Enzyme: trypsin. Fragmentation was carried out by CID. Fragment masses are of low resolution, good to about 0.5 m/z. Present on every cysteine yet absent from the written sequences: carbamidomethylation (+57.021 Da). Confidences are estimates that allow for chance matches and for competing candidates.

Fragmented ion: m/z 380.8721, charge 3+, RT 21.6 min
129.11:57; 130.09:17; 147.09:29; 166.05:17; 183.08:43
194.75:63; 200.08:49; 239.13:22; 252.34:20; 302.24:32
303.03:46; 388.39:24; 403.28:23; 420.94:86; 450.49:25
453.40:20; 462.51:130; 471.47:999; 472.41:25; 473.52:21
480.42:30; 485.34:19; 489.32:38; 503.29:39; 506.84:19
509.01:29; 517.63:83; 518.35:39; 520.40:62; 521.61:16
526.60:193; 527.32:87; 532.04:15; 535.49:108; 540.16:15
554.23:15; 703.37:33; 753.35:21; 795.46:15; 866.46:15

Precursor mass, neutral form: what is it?
In daltons, 1139.594, from (m/z − 1.00728) × 3.

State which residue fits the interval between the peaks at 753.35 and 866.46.
The residue mass of leucine or isoleucine (L/I) is 113.08, which matches the gap of 113.11.

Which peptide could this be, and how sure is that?
AQTHAEDLKK, probability 99%

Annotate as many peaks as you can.
147.09 is y1, 388.39 is y3, 194.75 is y3^2, 503.29 is y4, 252.34 is y4^2, 703.37 is y6, 420.94 is y7^2, 471.47 is y8^2, 535.49 is y9^2, 200.08 is b2, 753.35 is b7, 866.46 is b8, 129.11 is y1-H2O, 462.51 is y8-H2O^2, 183.08 is b2-NH3, 526.60 is y9-H2O^2 or y9-NH3^2

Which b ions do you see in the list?
b2, b7 and b8.